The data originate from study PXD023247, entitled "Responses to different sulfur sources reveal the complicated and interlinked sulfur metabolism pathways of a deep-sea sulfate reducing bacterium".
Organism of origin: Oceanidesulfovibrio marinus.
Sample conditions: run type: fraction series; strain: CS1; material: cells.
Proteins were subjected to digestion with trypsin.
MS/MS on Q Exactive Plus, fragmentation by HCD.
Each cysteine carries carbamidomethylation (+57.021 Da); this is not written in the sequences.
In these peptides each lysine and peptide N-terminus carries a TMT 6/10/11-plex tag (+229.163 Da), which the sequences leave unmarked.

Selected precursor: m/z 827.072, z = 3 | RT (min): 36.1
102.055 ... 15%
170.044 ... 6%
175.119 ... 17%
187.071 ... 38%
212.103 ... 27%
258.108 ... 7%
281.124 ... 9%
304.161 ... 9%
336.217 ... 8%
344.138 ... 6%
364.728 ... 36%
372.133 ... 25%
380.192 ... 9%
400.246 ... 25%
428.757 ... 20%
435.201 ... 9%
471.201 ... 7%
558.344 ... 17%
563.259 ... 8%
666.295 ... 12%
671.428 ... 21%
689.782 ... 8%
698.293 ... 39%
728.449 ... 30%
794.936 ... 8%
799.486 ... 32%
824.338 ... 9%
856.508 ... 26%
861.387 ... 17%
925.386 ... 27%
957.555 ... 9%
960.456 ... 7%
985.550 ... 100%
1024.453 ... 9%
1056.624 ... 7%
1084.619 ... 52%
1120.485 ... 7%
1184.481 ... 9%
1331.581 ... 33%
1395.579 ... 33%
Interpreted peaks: {"y1 +R": 175.12, "y2 +E": 304.16, "y3 +M": 435.20, "y4 +Q": 563.26, "y6 +NM(+15.99)": 824.34, "y7 +T": 925.39, "y8 +V": 1024.45, "y9 +C": 1184.48, "y11 +PN": 1395.58, "y11²⁺": 698.29, "b3 +LTN": 558.34, "b4 +L": 671.43, "b5 +G": 728.45, "b6 +A": 799.49, "b7 +G": 856.51, "b8 +E": 985.55, "b9 +V": 1084.62, "y7-CH4SO": 861.39, "y8-CH4SO": 960.46, "y9-CH4SO": 1120.49, "y11-CH4SO": 1331.58, "y11-CH4SO²⁺": 666.30, "y11-NH3²⁺": 689.78, "a8": 957.56, "a9": 1056.62, "internal GE": 187.07, "internal PN": 212.10, "internal AGE": 258.11, "internal PNC": 372.13, "internal VPNC": 471.20, "imm E": 102.06}
Sequence: LTNLGAGEVPNCVTNM(+15.99)QMER
Assignment confidence: high
Chemical formula: C98[13C]4H172N29[15N]O35S3 | Bonds covered: 15 of 19 | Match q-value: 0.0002 | Source protein: CoB--CoM heterodisulfide reductase iron-sulfur subunit A family protein (DQK91_00235, A0A6P1ZKR0) | Neutral mass: 2478.194 Da